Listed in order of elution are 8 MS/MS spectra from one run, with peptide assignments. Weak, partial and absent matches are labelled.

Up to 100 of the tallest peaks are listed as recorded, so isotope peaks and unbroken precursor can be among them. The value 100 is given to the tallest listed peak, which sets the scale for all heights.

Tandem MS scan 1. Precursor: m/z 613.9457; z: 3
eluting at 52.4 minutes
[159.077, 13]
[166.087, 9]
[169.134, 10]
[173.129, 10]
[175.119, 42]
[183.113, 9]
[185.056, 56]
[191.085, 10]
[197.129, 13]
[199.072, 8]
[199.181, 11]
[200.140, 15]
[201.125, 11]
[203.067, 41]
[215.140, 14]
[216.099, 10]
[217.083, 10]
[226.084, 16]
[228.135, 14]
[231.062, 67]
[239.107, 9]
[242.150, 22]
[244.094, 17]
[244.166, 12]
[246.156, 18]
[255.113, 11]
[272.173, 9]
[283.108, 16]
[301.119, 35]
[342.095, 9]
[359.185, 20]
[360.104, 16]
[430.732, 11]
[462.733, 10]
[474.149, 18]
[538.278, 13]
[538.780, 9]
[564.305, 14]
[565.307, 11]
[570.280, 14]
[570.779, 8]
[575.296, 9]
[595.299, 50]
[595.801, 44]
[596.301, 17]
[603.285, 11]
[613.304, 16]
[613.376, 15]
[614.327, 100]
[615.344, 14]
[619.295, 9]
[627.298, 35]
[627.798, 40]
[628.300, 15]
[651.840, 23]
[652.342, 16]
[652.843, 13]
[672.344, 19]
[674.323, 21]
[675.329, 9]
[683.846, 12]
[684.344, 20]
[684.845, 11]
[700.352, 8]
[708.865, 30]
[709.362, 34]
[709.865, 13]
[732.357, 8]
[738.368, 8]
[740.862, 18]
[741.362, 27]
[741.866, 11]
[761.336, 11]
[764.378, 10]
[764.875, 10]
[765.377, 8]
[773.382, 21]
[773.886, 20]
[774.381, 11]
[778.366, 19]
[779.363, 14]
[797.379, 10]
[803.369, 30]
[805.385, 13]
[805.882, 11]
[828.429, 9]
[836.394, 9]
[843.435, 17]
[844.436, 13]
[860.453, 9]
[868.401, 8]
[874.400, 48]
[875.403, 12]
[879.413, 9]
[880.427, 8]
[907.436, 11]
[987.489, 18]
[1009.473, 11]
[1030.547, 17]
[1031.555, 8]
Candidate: DDENINSQPFM[Oxidation]RW[Oxidation]R
Est. probability: 0.60
Not ruled out: DDENINSQP[Oxidation]FM[Oxidation]RWR (0.05)
These differ only in where the modification sits.
Interpreted peaks for the first candidate: y1 = 175.119 | a2 = 203.067 | b2 = 231.062 | b3-H2O = 342.095 | y2-H2O = 359.185 | b3 = 360.104 | y6-CH4SO 2+ = 430.732 | y6 2+ = 462.733 | b4 = 474.149 | y8-CH4SO 2+ = 538.278 | y8-CH4SO 2+ isotope = 538.780 | y8 2+ = 570.280 | y8 2+ isotope = 570.779 | y9-CH4SO 2+ = 595.299 | y9-CH4SO 2+ isotope = 595.801 | y9-CH4SO 2+ 2nd isotope = 596.301 | y9 2+ = 627.298 | y9 2+ isotope = 627.798 | y9 2+ 2nd isotope = 628.300 | y10-CH4SO 2+ = 651.840 | y10-CH4SO 2+ isotope = 652.342 | y10-CH4SO 2+ 2nd isotope = 652.843 | y10 2+ = 683.846 | y10 2+ isotope = 684.344 | y10 2+ 2nd isotope = 684.845 | y11-CH4SO 2+ = 708.865 | y11-CH4SO 2+ isotope = 709.362 | y11-CH4SO 2+ 2nd isotope = 709.865 | y11-NH3 2+ = 732.357 | y11 2+ = 740.862 | y11 2+ isotope = 741.362 | y11 2+ 2nd isotope = 741.866 | y12-CH4SO 2+ = 773.382 | y12-CH4SO 2+ isotope = 773.886 | y12-CH4SO 2+ 2nd isotope = 774.381 | y12 2+ = 805.385 | y12 2+ isotope = 805.882 | y6-CH4SO = 860.453 | y6-NH3 = 907.436

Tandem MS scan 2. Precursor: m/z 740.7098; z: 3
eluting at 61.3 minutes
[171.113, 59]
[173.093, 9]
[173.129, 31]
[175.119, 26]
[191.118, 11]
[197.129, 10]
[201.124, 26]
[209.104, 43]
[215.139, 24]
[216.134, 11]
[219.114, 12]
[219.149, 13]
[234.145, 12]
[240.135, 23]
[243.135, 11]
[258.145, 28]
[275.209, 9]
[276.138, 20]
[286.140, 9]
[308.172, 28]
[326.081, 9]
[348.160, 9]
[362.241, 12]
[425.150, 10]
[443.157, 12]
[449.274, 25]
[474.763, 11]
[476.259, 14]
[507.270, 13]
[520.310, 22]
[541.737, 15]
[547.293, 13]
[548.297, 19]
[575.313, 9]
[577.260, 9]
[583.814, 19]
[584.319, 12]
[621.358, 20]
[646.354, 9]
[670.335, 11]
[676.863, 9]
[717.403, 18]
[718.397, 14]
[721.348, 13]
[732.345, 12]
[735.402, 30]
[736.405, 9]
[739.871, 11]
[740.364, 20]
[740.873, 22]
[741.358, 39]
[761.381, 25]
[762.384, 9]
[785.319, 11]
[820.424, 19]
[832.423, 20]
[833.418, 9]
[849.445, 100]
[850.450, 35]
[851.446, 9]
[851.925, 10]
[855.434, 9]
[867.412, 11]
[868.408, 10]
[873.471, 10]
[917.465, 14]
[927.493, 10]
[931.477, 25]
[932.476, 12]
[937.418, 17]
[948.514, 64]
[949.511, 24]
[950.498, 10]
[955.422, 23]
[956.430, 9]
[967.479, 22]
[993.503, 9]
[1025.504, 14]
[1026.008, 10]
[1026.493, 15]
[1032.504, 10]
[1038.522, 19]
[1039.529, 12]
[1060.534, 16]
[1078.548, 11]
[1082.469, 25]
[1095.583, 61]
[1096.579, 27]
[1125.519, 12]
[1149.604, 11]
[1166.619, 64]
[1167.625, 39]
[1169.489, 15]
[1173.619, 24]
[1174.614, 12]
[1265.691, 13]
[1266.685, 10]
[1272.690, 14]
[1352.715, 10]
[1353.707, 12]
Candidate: AVSIM[Oxidation]KAC[Trioxidation]SVAFVNNTASSKK
Est. probability: 0.90
Not ruled out: -
Cleavages seen: 16 of 20
Interpreted peaks: b2 = 171.113 | TA internal = 173.093 | SI-CO internal = 173.129 | AF-CO internal = 191.118 | SI internal = 201.124 | y4-H2O 2+ = 216.134 | AF internal = 219.114 | b3-H2O = 240.135 | b3 = 258.145 | y2 = 275.209 | M[Oxidation]K internal = 276.138 | SIM[Oxidation] internal = 348.160 | y3 = 362.241 | y4 = 449.274 | y9 2+ = 474.763 | SIM[Oxidation]K internal = 476.259 | y5 = 520.310 | y10 2+ = 548.297 | y11 2+ = 583.814 | y11 2+ isotope = 584.319 | y6 = 621.358 | y13 2+ = 676.863 | b7 = 717.403 | y7 = 735.402 | y7 isotope = 736.405 | y8-NH3 = 832.423 | y8 = 849.445 | y8 isotope = 850.450 | y8 2nd isotope = 851.446 | y16 2+ = 851.925 | b9-H2O = 937.418 | y9 = 948.514 | y9 isotope = 949.511 | b9 = 955.422 | b9 isotope = 956.430 | y19-CH4SO 2+ = 993.503 | y19 2+ = 1025.504 | y19 2+ isotope = 1026.008 | y10-NH3 = 1078.548 | y10 = 1095.583 | y10 isotope = 1096.579 | y11-NH3 = 1149.604 | y11 = 1166.619 | y11 isotope = 1167.625 | y12 = 1265.691 | y12 isotope = 1266.685 | y13 = 1352.715 | y13 isotope = 1353.707

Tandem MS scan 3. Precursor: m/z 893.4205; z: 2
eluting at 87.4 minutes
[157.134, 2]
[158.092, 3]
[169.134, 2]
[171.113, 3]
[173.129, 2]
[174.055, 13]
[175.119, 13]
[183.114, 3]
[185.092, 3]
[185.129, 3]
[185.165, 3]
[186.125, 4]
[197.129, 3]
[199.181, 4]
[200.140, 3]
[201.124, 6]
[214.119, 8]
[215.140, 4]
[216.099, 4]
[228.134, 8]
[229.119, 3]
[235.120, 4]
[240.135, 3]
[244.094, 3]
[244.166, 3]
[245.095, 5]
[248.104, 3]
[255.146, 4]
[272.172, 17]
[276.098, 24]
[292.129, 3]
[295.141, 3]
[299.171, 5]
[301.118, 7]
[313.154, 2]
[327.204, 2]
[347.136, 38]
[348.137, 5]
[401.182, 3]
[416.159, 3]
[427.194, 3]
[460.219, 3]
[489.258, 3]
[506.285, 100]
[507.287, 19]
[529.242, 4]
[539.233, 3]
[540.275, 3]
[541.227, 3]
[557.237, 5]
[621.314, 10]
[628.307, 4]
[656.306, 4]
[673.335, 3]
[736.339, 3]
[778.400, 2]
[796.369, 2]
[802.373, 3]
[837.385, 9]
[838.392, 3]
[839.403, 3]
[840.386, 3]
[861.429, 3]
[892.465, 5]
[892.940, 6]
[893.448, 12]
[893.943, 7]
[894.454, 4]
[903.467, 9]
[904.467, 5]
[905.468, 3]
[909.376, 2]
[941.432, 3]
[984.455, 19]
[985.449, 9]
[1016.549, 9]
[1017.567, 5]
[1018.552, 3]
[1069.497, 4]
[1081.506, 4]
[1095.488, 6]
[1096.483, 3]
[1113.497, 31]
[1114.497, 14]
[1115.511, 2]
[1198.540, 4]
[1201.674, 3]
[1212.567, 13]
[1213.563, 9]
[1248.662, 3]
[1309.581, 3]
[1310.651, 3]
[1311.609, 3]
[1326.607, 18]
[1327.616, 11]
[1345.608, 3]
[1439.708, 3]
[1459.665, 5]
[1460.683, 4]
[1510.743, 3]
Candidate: GW[Dioxidation]ALNVEFTDDPHPR
Est. probability: 0.90
Not ruled out: -
Cleavages seen: 12 of 14
Interpreted peaks: AL-CO internal = 157.134 | y1-NH3 = 158.092 | y1 = 175.119 | AL internal = 185.129 | NV-CO internal = 186.125 | LN-CO internal = 200.140 | VE-CO internal = 201.124 | NV internal = 214.119 | LN internal = 228.134 | VE internal = 229.119 | PH internal = 235.120 | a2 = 248.104 | y2-NH3 = 255.146 | y2 = 272.172 | b2 = 276.098 | ALN internal = 299.171 | LNV internal = 327.204 | b3 = 347.136 | b3 isotope = 348.137 | b4 = 460.219 | y4-NH3 = 489.258 | y4 = 506.285 | y4 isotope = 507.287 | b5-NH3 = 557.237 | y5 = 621.314 | b6-NH3 = 656.306 | b6 = 673.335 | y6 = 736.339 | b7 = 802.373 | y7 = 837.385 | y7 isotope = 838.392 | y7 2nd isotope = 839.403 | y8 = 984.455 | y9-H2O = 1095.488 | y9-H2O isotope = 1096.483 | y9 = 1113.497 | y9 isotope = 1114.497 | y10 = 1212.567 | y10 isotope = 1213.563 | y11-NH3 = 1309.581 | y11 = 1326.607 | y11 isotope = 1327.616 | y13 = 1510.743

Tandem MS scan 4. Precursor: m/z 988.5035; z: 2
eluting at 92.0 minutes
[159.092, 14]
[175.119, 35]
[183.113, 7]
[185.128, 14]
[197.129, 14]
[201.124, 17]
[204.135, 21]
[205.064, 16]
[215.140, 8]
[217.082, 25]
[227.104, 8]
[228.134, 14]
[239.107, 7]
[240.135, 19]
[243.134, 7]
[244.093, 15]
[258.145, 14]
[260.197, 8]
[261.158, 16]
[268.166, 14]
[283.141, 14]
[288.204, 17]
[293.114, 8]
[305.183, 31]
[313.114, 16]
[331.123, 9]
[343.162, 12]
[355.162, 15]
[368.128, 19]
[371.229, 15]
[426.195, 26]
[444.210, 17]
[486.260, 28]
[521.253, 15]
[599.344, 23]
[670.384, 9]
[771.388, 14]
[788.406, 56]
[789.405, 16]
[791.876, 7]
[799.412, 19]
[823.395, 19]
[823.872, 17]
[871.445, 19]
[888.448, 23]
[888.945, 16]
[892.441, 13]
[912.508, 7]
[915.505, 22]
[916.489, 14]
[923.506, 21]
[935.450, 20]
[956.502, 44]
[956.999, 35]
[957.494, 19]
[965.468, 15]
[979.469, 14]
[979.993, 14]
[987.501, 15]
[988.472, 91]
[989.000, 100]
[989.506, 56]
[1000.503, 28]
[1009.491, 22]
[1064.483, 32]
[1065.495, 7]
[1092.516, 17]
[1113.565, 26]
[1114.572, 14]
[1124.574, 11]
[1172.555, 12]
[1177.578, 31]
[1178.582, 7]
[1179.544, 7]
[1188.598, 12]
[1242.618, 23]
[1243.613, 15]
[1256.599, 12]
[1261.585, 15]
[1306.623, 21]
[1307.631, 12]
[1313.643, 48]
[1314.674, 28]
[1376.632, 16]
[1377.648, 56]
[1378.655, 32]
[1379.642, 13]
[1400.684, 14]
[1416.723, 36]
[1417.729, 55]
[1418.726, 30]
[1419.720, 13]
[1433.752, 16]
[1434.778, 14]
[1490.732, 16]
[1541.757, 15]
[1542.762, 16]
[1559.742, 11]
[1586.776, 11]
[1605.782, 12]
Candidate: no peptide assigned

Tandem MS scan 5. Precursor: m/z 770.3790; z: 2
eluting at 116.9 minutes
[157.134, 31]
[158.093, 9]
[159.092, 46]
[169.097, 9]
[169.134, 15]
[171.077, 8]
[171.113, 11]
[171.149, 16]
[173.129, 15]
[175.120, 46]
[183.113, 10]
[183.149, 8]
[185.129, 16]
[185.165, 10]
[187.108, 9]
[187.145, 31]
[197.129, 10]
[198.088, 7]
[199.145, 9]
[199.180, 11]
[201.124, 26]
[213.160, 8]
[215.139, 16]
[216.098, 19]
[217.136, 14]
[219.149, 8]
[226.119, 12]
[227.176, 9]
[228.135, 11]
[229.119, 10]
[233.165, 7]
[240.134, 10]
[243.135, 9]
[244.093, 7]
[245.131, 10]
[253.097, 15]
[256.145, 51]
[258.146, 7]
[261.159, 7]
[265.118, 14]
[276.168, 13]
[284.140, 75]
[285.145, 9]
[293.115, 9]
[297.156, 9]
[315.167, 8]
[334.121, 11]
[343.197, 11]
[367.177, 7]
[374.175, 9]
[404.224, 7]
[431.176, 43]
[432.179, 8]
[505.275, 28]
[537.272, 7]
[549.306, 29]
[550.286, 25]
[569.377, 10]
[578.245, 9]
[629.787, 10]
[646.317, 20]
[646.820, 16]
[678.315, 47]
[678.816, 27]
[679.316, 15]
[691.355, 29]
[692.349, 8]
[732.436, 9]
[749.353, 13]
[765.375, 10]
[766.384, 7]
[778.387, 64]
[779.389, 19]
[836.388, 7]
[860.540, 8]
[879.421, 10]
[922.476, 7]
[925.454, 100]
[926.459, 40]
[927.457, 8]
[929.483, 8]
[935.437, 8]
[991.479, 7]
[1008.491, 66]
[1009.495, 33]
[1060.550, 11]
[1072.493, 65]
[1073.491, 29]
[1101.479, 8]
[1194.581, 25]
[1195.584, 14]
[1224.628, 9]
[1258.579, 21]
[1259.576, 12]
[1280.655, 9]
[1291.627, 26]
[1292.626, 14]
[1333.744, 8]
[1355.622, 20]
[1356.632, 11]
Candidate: AIPWM[Oxidation]FAW[Oxidation]TQTR
Est. probability: 0.25
Not ruled out: -
Interpreted peaks: a2 = 157.134 | y1-NH3 = 158.093 | imm W = 159.092 | y1 = 175.120 | b2 = 185.129 | y2 = 276.168 | y3 = 404.224 | PWM[Oxidation] internal = 431.176 | PWM[Oxidation] internal isotope = 432.179 | y4 = 505.275 | PWM[Oxidation]F internal = 578.245 | y9 2+ = 629.787 | y10-CH4SO 2+ = 646.317 | y10-CH4SO 2+ isotope = 646.820 | y10 2+ = 678.315 | y10 2+ isotope = 678.816 | y10 2+ 2nd isotope = 679.316 | y6 = 778.387 | y6 isotope = 779.389 | y7 = 925.454 | y7 isotope = 926.459 | y7 2nd isotope = 927.457 | y8-CH4SO = 1008.491 | y8-CH4SO isotope = 1009.495 | y8 = 1072.493 | y8 isotope = 1073.491 | y9 = 1258.579 | y9 isotope = 1259.576 | y10-CH4SO = 1291.627 | y10-CH4SO isotope = 1292.626 | y10 = 1355.622 | y10 isotope = 1356.632

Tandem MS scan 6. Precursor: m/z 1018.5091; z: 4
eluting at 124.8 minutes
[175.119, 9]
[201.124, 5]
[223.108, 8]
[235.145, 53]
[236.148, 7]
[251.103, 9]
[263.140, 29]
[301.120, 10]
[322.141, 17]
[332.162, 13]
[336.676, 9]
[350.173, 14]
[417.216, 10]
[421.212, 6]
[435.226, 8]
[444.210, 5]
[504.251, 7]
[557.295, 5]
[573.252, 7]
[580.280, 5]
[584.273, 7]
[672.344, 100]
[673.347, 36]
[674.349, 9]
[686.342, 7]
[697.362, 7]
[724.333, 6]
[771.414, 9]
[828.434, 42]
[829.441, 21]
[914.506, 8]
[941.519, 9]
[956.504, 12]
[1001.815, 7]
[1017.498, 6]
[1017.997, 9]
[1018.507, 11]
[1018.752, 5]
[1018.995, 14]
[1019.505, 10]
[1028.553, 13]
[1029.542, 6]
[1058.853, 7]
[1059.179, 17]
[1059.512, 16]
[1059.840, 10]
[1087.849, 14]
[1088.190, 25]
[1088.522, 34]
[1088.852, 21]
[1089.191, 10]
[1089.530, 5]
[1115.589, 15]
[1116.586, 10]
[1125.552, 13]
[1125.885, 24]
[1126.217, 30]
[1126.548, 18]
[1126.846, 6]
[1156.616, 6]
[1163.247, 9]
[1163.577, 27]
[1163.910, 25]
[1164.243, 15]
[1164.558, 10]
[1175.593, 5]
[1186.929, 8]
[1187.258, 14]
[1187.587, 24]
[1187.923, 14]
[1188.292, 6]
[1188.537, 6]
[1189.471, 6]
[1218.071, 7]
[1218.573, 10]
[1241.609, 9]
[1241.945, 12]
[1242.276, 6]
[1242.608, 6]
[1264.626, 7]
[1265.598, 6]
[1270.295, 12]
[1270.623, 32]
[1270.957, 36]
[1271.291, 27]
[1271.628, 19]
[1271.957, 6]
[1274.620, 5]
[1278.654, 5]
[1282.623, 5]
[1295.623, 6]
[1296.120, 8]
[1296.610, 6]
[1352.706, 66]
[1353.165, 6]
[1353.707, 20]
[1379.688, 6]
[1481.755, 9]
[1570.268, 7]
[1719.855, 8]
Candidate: YVSYALLSGDSSVLEDRC[Carbamidomethyl]LNGLKETYSSLGVPASGNAR and a sodium ion in place of a proton (+21.982 Da), position not fixed by the fragments
Est. probability: 0.90
Not ruled out: -
Interpreted peaks: y1 = 175.119 | LS internal = 201.124 | SY-CO internal = 223.108 | a2 = 235.145 | a2 isotope = 236.148 | SY internal = 251.103 | b2 = 263.140 | SYA internal = 322.141 | b3-H2O = 332.162 | y7 2+ = 336.676 | b3 = 350.173 | y4 = 417.216 | VSYA internal = 421.212 | SYAL internal = 435.226 | y5 = 504.251 | b5 = 584.273 | y7 = 672.344 | y7 isotope = 673.347 | y7 2nd isotope = 674.349 | b6 = 697.362 | y8 = 771.414 | y9 = 828.434 | y9 isotope = 829.441 | y10 = 941.519 | precursor 4+ = 1018.507 | precursor 4+ isotope = 1018.752 | precursor 4+ 2nd isotope = 1018.995 | y11 = 1028.553 | y31 3+ = 1087.849 | y31 3+ isotope = 1088.190 | y31 3+ 2nd isotope = 1088.522 | y31 3+ 3rd isotope = 1088.852 | y12 = 1115.589 | y12 isotope = 1116.586 | y32 3+ = 1125.552 | y32 3+ isotope = 1125.885 | y32 3+ 2nd isotope = 1126.217 | y32 3+ 3rd isotope = 1126.548 | y33 3+ = 1163.247 | y33 3+ isotope = 1163.577 | y33 3+ 2nd isotope = 1163.910 | y33 3+ 3rd isotope = 1164.243 | y22 2+ = 1175.593 | y34 3+ = 1186.929 | y34 3+ isotope = 1187.258 | y34 3+ 2nd isotope = 1187.587 | y34 3+ 3rd isotope = 1187.923 | b22 2+ = 1218.071 | b22 2+ isotope = 1218.573 | y36 3+ = 1270.295 | y36 3+ isotope = 1270.623 | y36 3+ 2nd isotope = 1270.957 | y36 3+ 3rd isotope = 1271.291 | y13 = 1278.654 | y14 = 1379.688 | y28-H2O 2+ = 1481.755

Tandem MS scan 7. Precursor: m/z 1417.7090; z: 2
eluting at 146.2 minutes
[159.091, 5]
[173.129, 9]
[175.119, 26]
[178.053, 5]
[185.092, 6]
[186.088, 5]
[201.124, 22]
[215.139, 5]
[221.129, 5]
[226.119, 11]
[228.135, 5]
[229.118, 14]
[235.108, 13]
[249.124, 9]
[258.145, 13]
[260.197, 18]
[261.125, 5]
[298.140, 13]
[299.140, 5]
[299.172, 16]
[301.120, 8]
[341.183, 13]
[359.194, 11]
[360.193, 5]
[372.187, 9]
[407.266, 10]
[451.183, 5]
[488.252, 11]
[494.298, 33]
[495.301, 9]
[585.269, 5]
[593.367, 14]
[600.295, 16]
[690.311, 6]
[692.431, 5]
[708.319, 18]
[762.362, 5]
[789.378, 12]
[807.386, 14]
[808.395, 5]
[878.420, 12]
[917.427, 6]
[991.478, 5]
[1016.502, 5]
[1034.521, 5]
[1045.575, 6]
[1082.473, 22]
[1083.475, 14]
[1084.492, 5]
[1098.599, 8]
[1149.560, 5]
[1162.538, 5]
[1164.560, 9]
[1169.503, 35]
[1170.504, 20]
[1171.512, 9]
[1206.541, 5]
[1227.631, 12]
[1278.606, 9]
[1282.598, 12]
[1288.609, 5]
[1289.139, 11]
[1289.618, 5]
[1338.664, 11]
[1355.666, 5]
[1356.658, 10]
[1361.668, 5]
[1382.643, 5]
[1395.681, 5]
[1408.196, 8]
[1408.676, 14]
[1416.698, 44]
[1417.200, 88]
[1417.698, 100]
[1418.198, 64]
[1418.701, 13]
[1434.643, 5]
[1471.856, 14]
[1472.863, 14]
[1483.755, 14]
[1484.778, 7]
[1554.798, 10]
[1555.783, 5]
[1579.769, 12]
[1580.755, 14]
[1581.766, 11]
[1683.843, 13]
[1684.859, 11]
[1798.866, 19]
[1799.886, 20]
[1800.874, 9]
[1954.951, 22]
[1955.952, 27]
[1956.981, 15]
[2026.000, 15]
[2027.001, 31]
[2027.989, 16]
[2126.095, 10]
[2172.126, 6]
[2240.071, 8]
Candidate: TGVTFSDVAGVDEAKEEFEEVVSFLK with an M+2 precursor
Est. probability: 0.99
Not ruled out: -
Cleavages seen: 16 of 25
Interpreted peaks: VAG internal = 228.135 | b3 = 258.145 | y2 = 260.197 | b4-H2O = 341.183 | b4 = 359.194 | b4 isotope = 360.193 | y3 = 407.266 | TFSD internal = 451.183 | b5-H2O = 488.252 | y4 = 494.298 | y4 isotope = 495.301 | y5 = 593.367 | b7-H2O = 690.311 | y6 = 692.431 | b7 = 708.319 | b8-H2O = 789.378 | b8 = 807.386 | b8 isotope = 808.395 | b9 = 878.420 | b10-H2O = 917.427 | b11-H2O = 1016.502 | b11 = 1034.521 | b12 = 1149.560 | b13 = 1278.606 | y11-NH3 = 1338.664 | y11 = 1355.666 | y11 isotope = 1356.658 | precursor-NH3 2+ = 1408.196 | precursor 2+ = 1416.698 | precursor 2+ isotope = 1417.200 | precursor 2+ 2nd isotope = 1417.698 | precursor 2+ 3rd isotope = 1418.198 | y12 = 1483.755 | y13 = 1554.798 | y14 = 1683.843 | y14 isotope = 1684.859 | y15 = 1798.866 | y17 = 1954.951 | y17 isotope = 1955.952 | y18 = 2026.000 | y18 isotope = 2027.001 | y18 2nd isotope = 2027.989 | y20 = 2240.071

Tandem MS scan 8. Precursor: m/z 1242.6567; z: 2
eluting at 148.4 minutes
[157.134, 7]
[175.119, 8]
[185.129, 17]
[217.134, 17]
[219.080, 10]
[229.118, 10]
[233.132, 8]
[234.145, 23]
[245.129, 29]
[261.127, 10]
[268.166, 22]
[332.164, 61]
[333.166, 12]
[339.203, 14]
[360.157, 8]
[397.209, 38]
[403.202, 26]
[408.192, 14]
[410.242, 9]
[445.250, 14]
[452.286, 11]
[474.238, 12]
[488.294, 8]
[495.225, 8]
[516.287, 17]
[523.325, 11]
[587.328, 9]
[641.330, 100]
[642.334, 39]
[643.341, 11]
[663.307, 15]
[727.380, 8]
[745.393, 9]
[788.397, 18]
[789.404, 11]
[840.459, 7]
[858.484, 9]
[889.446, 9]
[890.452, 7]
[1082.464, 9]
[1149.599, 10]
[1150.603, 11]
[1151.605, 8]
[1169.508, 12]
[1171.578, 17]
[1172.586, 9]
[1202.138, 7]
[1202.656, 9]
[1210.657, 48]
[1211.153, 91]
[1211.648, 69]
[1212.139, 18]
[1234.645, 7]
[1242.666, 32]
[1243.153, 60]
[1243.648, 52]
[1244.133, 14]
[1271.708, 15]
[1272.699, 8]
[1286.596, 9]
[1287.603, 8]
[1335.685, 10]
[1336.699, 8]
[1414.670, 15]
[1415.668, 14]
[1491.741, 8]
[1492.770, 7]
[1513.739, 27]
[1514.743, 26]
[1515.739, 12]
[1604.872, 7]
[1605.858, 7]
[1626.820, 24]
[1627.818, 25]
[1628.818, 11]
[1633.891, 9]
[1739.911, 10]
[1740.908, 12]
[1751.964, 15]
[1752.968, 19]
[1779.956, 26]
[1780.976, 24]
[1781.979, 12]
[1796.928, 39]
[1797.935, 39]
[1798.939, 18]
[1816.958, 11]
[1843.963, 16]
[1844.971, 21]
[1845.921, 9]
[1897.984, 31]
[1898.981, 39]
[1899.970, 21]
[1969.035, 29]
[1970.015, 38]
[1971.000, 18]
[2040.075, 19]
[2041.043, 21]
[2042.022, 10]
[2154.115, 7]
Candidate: IAM[Oxidation]LAATGLIVQDLFTFPFYSK plus a sodium ion in place of a proton (+21.982 Da), site not determined
Est. probability: 0.90
Not ruled out: -
Interpreted peaks: a2 = 157.134 | b2 = 185.129 | FP-CO internal = 217.134 | AM[Oxidation] internal = 219.080 | M[Oxidation]L-CO internal = 233.132 | y2 = 234.145 | FP internal = 245.129 | M[Oxidation]L internal = 261.127 | b3-CH4SO = 268.166 | b3 = 332.164 | b3 isotope = 333.166 | y3 = 397.209 | AM[Oxidation]LA internal = 403.202 | PFY internal = 408.192 | b4 = 445.250 | b5-CH4SO = 452.286 | a5 = 488.294 | PFYS internal = 495.225 | b5 = 516.287 | b6-CH4SO = 523.325 | b6 = 587.328 | y5 = 641.330 | y5 isotope = 642.334 | y5 2nd isotope = 643.341 | b8-H2O = 727.380 | b8 = 745.393 | y6 = 788.397 | y6 isotope = 789.404 | b9-H2O = 840.459 | b9 = 858.484 | y7 = 889.446 | y7 isotope = 890.452 | y9 = 1149.599 | y20 2+ = 1150.603 | precursor-CH4SO 2+ = 1210.657 | precursor-CH4SO 2+ isotope = 1211.153 | precursor-CH4SO 2+ 2nd isotope = 1211.648 | b13-CH4SO = 1271.708 | y10 = 1286.596 | y10 isotope = 1287.603 | b13 = 1335.685 | b13 isotope = 1336.699 | y11 = 1414.670 | y11 isotope = 1415.668 | y12 = 1513.739 | y12 isotope = 1514.743 | y12 2nd isotope = 1515.739 | y13 = 1626.820 | y13 isotope = 1627.818 | y13 2nd isotope = 1628.818 | y14 = 1739.911 | y14 isotope = 1740.908 | y15 = 1796.928 | y15 isotope = 1797.935 | y15 2nd isotope = 1798.939 | b17 = 1843.963 | b17 isotope = 1844.971 | y16 = 1897.984 | y16 isotope = 1898.981 | y16 2nd isotope = 1899.970 | y17 = 1969.035 | y18 = 2040.075

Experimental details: Protease used: trypsin. Instrument = Q Exactive.